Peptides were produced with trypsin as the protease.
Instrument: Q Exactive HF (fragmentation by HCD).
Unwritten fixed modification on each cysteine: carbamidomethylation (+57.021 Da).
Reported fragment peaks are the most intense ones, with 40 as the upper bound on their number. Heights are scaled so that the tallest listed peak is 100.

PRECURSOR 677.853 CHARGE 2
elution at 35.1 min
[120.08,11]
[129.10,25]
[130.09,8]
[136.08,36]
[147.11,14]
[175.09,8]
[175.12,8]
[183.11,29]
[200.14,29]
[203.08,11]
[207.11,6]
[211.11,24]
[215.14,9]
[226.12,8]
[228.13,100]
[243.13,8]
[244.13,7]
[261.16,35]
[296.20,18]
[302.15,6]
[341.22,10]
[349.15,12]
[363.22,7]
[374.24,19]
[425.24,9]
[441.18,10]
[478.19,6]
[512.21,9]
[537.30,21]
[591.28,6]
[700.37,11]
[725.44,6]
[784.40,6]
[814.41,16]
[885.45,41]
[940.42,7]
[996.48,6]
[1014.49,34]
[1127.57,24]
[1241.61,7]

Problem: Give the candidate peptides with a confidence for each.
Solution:
#1 LNLEANYYINK - 0.99

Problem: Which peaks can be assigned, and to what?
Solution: 147.11 = y1 +K, 261.16 = y2 +N, 374.24 = y3 +I, 537.30 = y4 +Y, 700.37 = y5 +Y, 814.41 = y6 +N, 885.45 = y7 +A, 1014.49 = y8 +E, 1127.57 = y9 +L, 1241.61 = y10 +N, 228.13 = b2 +LN, 341.22 = b3 +L, 129.10 = y1-H2O, 130.09 = y1-NH3, 244.13 = y2-NH3, 996.48 = y8-H2O, 211.11 = b2-NH3, 200.14 = a2, 215.14 = internal LE-CO, 243.13 = internal LE, 349.15 = internal ANY, 441.18 = internal NYY, 478.19 = internal EANY, 512.21 = internal ANYY, 136.08 = imm. Y

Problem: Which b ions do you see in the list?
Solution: b2 and b3.